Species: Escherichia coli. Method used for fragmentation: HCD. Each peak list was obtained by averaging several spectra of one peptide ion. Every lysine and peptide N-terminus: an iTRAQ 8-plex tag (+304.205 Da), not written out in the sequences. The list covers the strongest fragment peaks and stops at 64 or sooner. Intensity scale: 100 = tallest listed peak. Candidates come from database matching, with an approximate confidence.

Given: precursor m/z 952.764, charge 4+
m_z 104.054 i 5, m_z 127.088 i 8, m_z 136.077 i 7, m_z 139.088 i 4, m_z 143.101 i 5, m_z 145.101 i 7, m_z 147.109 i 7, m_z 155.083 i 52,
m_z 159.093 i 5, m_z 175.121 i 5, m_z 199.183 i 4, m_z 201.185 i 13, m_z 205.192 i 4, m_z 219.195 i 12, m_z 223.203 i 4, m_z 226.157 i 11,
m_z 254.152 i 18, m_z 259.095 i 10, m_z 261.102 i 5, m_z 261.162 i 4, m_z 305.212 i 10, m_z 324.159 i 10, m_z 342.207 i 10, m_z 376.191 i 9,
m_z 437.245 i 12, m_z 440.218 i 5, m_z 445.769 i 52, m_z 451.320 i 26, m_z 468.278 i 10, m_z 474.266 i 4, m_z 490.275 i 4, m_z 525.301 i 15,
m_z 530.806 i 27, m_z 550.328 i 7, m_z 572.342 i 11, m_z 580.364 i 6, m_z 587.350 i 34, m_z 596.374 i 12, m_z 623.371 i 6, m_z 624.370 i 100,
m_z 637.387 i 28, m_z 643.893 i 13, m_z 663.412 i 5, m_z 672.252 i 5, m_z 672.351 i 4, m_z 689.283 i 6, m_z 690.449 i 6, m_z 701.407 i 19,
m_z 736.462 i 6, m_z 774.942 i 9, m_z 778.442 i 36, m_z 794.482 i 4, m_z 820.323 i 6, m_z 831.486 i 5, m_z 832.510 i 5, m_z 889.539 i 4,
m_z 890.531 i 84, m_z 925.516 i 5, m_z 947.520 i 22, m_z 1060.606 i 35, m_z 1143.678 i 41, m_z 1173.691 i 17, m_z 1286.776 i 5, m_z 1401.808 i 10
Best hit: YGVPPELIIDFLALMGDSSDNIPGVPGVGEK
Posterior probability: 90%
Not ruled out: -
Chemical formula: C159[13C]14H275N39[15N]2O52S; Calculated monoisotopic mass: 3807.0266 Da; Share of listed intensity explained: 68%; From protein: DNA polymerase I (polA, P00582); Protein's organism: Escherichia coli; Order not fixed by the main ion series: P4-E6, F11-I22, P23-V25, P26-G27
What each peak is: 104.054 -> Imm-M, 127.088 -> int PG-CO, 136.077 -> Imm-Y, 155.083 -> int PG, 254.152 -> int GVP, 261.162 -> int FL, 305.212 -> cleaved tag, 324.159 -> int PPE, 342.207 -> int IID, 376.191 -> int IDF, 437.245 -> int PPEL, 440.218 -> int DNIP, 445.769 -> y(6)++, 451.320 -> y(1), 468.278 -> b(1), 525.301 -> b(2), 550.328 -> int PPELI, 572.342 -> y(9)++, 580.364 -> y(2), 596.374 -> a(3), 624.370 -> b(3), 637.387 -> y(3), 663.412 -> int PPELII, 736.462 -> y(4), 890.531 -> y(6), 947.520 -> b(6), 1060.606 -> b(7), 1143.678 -> y(9), 1173.691 -> b(8), 1286.776 -> b(9), 1401.808 -> b(10)